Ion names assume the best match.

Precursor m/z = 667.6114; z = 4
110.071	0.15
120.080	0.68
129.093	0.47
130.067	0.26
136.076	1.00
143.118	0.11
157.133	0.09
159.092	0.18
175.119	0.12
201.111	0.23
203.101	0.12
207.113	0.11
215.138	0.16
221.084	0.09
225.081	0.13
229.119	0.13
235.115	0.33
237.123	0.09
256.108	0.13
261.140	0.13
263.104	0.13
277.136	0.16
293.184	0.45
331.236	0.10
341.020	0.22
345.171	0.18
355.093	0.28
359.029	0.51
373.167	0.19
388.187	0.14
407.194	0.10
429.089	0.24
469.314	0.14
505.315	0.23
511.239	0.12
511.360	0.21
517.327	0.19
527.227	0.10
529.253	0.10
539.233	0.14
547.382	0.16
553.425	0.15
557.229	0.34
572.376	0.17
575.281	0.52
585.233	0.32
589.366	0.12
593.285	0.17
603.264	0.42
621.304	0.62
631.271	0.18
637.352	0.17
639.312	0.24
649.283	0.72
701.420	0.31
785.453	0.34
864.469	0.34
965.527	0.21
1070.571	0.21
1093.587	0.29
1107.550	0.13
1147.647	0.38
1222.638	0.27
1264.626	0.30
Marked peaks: [(331.236, "y3 +ALK"), (572.376, "y6 +AAV"), (701.420, "y7 +E"), (965.527, "y9 +TY"), (1093.587, "y11 +GA"), (1222.638, "y12 +E"), (469.314, "b5"), (785.453, "b8 +TTN"), (1070.571, "b11 +IGD"), (136.076, "imm. Y")]
Suggested sequence: KVAGITTNIGDYLVEGATYEAAVALK
Reliability: 90%
Modified residues: none; Error: -0.1 ppm; Explained intensity: 19%; Bonds covered: 9 of 25; Neutral mass: 2666.416 Da; Residues the ladder does not order: K1-I5, T6-N8, I9-D11, Y12-V14, G16-A17, T18-Y19, A21-V23, A24-K26

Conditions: Digested with trypsin.